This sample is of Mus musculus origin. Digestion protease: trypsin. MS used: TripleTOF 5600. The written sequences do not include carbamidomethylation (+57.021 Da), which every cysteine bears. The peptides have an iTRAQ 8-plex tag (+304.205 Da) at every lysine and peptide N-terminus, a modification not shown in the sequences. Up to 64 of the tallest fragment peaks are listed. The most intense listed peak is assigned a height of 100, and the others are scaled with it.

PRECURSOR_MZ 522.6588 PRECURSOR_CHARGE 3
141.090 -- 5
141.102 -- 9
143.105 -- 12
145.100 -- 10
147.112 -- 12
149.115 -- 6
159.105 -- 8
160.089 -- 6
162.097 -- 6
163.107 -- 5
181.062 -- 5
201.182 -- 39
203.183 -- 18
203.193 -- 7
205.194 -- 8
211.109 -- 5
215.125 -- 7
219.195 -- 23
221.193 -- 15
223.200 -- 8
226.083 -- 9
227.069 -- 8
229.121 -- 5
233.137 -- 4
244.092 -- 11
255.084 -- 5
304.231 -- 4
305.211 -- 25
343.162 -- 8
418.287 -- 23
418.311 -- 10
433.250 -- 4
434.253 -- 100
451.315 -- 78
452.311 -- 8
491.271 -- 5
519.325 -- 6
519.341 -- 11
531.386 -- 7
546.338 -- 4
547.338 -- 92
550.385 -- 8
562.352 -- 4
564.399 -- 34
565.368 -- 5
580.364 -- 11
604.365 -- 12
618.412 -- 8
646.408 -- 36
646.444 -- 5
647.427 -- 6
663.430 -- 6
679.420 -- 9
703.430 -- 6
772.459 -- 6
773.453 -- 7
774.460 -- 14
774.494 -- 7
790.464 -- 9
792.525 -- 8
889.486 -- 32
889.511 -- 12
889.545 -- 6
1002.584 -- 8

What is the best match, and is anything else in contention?
ELVQDLLK
How sure: 0.99

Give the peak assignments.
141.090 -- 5 [?]
141.102 -- 9 [?]
143.105 -- 12 [?]
145.100 -- 10 [?]
147.112 -- 12 [?]
149.115 -- 6 [?]
159.105 -- 8 [?]
160.089 -- 6 [?]
162.097 -- 6 [?]
163.107 -- 5 [?]
181.062 -- 5 [?]
201.182 -- 39 [?]
203.183 -- 18 [?]
203.193 -- 7 [?]
205.194 -- 8 [?]
211.109 -- 5 [?]
215.125 -- 7 [?]
219.195 -- 23 [?]
221.193 -- 15 [?]
223.200 -- 8 [?]
226.083 -- 9 [?]
227.069 -- 8 [?]
229.121 -- 5 [?]
233.137 -- 4 [?]
244.092 -- 11 [int(QD)]
255.084 -- 5 [?]
304.231 -- 4 [?]
305.211 -- 25 [intact tag]
343.162 -- 8 [int(VQD)]
418.287 -- 23 [?]
418.311 -- 10 [?]
433.250 -- 4 [?]
434.253 -- 100 [b1]
451.315 -- 78 [y1]
452.311 -- 8 [?]
491.271 -- 5 [?]
519.325 -- 6 [?]
519.341 -- 11 [a2]
531.386 -- 7 [?]
546.338 -- 4 [?]
547.338 -- 92 [b2]
550.385 -- 8 [?]
562.352 -- 4 [?]
564.399 -- 34 [y2]
565.368 -- 5 [?]
580.364 -- 11 [?]
604.365 -- 12 [?]
618.412 -- 8 [a3]
646.408 -- 36 [b3]
646.444 -- 5 [?]
647.427 -- 6 [?]
663.430 -- 6 [?]
679.420 -- 9 [?]
703.430 -- 6 [?]
772.459 -- 6 [?]
773.453 -- 7 [?]
774.460 -- 14 [b4]
774.494 -- 7 [y4-H2O]
790.464 -- 9 [?]
792.525 -- 8 [y4]
889.486 -- 32 [b5]
889.511 -- 12 [?]
889.545 -- 6 [?]
1002.584 -- 8 [b6]

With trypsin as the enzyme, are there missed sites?
None were missed.

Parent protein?
Protein transport protein Sec24A (Sec24a, Q3U2P1), residues 590 to 597.

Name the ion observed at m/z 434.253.
The identity of the m/z 434.253 peak is b1: the first residue (E), charge 1+.

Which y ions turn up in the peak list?
y1, y2 and y4.